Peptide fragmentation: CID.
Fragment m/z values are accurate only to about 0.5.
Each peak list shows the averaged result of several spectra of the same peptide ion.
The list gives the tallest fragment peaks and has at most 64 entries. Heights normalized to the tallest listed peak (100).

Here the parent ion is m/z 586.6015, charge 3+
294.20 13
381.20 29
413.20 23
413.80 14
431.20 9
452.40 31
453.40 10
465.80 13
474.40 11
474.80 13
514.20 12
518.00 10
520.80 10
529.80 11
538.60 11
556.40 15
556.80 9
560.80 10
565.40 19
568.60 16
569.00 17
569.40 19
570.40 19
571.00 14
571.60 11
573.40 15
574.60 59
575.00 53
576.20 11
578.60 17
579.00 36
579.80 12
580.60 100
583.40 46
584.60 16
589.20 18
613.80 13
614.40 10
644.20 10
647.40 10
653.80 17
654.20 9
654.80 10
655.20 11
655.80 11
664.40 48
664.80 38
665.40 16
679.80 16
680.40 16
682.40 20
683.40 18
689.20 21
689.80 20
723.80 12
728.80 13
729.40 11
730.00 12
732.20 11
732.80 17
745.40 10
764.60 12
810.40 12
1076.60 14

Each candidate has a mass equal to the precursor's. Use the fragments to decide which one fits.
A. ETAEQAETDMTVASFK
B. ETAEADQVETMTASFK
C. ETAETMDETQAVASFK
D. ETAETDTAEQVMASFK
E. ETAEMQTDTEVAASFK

Answer: D
b and y ions with a match: 7 for A, 9 for B, 8 for C, 14 for D and 8 for E.

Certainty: firm
Fragment annotation:
| m/z | ion |
|---|---|
| 294.20 | y2 |
| 381.20 | y3 |
| 413.20 | b4-H2O |
| 431.20 | b4 |
| 452.40 | y4 |
| 453.40 | y4 isotope |
| 474.80 | b9++ |
| 514.20 | b5-H2O |
| 556.40 | y10++ |
| 580.60 | parent-H2O+++ |
| 583.40 | y5 |
| 584.60 | y5 isotope |
| 613.80 | y11++ |
| 647.40 | b6 |
| 653.80 | b12++ |
| 664.40 | y12++ |
| 682.40 | y6 |
| 728.80 | y13++ |
| 732.80 | b14++ |
| 764.60 | y14++ |
| 810.40 | y7 |
| 1076.60 | b10 |